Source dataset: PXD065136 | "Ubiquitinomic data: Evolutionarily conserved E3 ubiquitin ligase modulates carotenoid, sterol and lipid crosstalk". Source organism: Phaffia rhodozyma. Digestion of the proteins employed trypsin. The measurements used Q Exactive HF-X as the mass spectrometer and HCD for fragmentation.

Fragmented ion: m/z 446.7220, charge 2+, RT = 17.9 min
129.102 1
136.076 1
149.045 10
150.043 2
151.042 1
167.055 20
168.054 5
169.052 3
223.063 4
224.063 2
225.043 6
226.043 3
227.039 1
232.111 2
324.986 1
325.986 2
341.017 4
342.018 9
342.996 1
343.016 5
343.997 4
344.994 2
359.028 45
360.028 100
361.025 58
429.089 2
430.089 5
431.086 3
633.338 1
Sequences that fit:
- C[+57.0215]VVMANAK [60%]
Neutral mass: 891.429 Da
Assignments: 232.11: a2, 129.10: y1-H2O, 633.34: y6